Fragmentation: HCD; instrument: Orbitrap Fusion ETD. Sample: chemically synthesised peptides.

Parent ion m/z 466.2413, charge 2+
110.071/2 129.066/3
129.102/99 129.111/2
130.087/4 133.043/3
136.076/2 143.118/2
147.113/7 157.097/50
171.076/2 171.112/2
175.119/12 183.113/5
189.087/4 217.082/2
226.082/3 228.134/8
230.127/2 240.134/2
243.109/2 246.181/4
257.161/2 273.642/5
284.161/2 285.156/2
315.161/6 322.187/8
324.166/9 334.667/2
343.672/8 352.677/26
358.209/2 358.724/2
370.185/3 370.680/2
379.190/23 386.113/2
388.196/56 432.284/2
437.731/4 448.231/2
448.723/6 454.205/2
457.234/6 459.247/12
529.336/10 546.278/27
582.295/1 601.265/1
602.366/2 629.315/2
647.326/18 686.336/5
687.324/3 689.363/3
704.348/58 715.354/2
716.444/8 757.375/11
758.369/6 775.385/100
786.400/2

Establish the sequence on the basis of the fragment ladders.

The precursor appears at m/z 466.2413 with charge 2+; its neutral mass is 930.468 Da.

Take water plus a proton (19.018) as the start and read the y series from the C-terminus:
y1 175.119: +156.101 = R
y2 322.187: +147.068 = F
y3 459.247: +137.060 = H
y4 546.278: +87.031 = S
y5 647.326: +101.048 = T
y6 704.348: +57.022 = G
y7 775.385: +71.037 = A
The last y ion falls 156.09 short of MH+, which corresponds to tentatively R, or G + V, order unknown

b fragments, read from the N-terminus, starting with one proton (1.007):
b 157.097: +156.090 = tentatively R, or G + V, order unknown
b 228.134: +71.037 = A
b 285.156: +57.022 = G

What the steps support is [156.090 Da]AGTSHFR; they leave the rest open.

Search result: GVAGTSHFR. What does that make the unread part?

156.090 = GV (calculated 156.090)
Its calculated mass is 930.467 Da, and the precursor gives 930.468.

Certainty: 99%
Peaks accounted for:
y1	175.119
y2	322.187
y3	459.247
y4	546.278
y4++	273.642
y5	647.326
y5++	324.166
y6	704.348
y6++	352.677
y7	775.385
y7++	388.196
y8++	437.731
b2	157.097
b3	228.134
b4	285.156
y5-H2O	629.315
y5-H2O++	315.161
y6-H2O	686.336
y6-NH3	687.324
y6-H2O++	343.672
a2	129.102
a4	257.161
precursor-H2O++	457.234
int AG	129.066
int VA-CO	143.118
int TS-H2O	171.076
int VA	171.112
int TS	189.087
immonium H	110.071
immonium R	129.111